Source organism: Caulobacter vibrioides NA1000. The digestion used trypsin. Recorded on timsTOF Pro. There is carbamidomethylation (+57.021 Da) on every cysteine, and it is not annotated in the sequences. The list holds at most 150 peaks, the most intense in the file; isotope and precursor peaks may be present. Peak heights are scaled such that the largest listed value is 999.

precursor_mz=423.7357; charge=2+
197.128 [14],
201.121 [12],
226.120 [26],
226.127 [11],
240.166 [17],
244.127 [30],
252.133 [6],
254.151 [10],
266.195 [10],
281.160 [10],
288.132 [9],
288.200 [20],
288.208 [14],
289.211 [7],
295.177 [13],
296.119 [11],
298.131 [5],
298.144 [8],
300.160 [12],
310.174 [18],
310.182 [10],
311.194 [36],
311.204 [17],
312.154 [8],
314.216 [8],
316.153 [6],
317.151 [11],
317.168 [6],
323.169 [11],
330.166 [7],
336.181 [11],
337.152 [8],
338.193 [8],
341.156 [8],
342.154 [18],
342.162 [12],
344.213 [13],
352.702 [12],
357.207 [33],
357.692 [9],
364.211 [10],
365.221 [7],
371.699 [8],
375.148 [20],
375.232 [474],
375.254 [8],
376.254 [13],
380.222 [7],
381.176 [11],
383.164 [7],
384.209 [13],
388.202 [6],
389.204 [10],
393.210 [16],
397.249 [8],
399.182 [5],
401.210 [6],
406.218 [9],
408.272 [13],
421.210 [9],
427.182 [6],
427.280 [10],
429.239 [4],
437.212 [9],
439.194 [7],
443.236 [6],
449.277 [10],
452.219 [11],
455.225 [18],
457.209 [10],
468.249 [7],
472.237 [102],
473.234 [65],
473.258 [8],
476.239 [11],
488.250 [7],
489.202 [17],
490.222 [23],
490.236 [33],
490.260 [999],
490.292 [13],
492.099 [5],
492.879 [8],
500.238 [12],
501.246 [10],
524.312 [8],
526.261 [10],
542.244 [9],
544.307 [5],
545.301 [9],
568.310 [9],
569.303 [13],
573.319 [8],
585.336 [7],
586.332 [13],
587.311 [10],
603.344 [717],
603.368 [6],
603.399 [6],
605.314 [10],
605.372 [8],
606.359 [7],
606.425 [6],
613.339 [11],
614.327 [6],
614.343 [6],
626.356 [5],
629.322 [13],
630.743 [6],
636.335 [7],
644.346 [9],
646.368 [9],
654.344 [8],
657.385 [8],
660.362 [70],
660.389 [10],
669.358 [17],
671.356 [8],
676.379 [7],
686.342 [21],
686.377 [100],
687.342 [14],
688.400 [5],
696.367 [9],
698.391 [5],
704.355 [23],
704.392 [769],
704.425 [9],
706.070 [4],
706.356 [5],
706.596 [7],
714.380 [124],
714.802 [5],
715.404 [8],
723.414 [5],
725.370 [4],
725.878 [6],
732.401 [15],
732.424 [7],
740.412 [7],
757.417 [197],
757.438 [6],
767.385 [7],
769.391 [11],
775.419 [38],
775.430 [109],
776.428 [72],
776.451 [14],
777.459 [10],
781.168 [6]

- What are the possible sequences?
  1. AATLDSLR (high, 99%)

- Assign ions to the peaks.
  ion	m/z
internal SL	201.121
b3-H2O	226.120
b3	244.127
y2	288.200
internal TLD-H2O	312.154
internal TLD	330.166
y6^2	352.702
b4	357.207
y3	375.232
b5	472.237
y4-NH3	473.234
y4	490.260
y5-H2O	585.336
y5	603.344
b7-H2O	654.344
y6-H2O	686.377
y6	704.392
y7-H2O	757.417
y7	775.430
y7 iso1	776.428